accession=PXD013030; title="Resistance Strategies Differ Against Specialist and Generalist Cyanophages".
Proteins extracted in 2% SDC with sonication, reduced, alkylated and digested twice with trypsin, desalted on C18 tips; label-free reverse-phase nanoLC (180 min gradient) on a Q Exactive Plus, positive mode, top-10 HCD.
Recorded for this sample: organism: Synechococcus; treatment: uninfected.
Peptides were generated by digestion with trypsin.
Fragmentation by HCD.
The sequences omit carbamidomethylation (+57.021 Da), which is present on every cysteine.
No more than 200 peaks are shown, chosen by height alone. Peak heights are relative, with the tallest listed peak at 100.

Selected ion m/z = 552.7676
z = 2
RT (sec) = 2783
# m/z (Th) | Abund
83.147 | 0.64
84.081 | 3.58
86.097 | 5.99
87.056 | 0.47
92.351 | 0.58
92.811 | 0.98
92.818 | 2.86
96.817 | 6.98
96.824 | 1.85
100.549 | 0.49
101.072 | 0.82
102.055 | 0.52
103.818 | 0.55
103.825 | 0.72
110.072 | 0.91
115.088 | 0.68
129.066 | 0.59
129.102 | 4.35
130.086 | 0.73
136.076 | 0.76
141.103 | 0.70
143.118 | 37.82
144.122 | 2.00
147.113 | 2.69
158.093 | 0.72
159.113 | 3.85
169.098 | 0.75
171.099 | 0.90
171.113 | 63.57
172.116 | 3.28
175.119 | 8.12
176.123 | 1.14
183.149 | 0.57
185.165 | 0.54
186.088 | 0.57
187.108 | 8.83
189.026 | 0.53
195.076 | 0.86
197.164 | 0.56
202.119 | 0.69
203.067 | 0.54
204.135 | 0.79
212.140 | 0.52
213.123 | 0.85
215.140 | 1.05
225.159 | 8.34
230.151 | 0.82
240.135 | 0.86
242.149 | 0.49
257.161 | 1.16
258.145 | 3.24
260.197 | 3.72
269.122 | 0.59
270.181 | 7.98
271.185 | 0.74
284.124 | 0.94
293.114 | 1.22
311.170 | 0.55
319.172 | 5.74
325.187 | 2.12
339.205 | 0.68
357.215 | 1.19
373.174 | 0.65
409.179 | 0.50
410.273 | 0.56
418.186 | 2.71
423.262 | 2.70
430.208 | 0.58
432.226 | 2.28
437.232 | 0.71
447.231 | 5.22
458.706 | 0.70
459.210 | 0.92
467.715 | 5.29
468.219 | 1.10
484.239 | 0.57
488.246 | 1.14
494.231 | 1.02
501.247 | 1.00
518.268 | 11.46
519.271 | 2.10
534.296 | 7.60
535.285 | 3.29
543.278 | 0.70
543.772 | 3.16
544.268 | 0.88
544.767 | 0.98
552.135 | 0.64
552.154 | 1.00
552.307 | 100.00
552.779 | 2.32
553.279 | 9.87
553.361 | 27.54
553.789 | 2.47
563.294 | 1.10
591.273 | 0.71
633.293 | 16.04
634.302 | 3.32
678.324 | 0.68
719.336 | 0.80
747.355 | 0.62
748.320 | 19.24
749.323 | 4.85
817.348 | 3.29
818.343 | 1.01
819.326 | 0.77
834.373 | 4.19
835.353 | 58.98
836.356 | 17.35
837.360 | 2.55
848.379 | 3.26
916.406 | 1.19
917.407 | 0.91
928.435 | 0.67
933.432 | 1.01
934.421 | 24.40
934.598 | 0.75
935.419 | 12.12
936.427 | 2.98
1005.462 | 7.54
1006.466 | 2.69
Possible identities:
#1 VAVSDN[Deamidated]AQGSR: 99%
Precursor error: -0.1 ppm
Bond coverage: 9 of 10
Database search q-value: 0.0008
Observed mass: 1103.521 Da
Order not shown by the fragments: G9-S10
Fragment ions:
101.072: imm Q
143.118: a_2
144.122: a_2+i
158.093: y_1-NH3
159.113: internal VS-CO
169.098: internal VS-H2O
171.113: b_2
172.116: b_2+i
175.119: y_1
176.123: y_1+i
186.088: internal QG
187.108: internal VS
203.067: internal SD
240.135: internal AVS-H2O
258.145: internal AVS
270.181: b_3
271.185: b_3+i
319.172: y_3
339.205: b_4-H2O
357.215: b_4
373.174: internal AVSD
409.179: y_8-H2O²⁺
430.208: y_4-NH3
447.231: y_4
458.706: y_9-H2O²⁺
467.715: y_9²⁺
468.219: y_9²⁺+i
494.231: y_10-H2O²⁺
518.268: y_5
519.271: y_5+i
633.293: y_6
634.302: y_6+i
748.320: y_7
749.323: y_7+i
817.348: y_8-H2O
835.353: y_8
836.356: y_8+i
837.360: y_8+2i
916.406: y_9-H2O
917.407: y_9-H2O+i
934.421: y_9
935.419: y_9+i
936.427: y_9+2i
1005.462: y_10
1006.466: y_10+i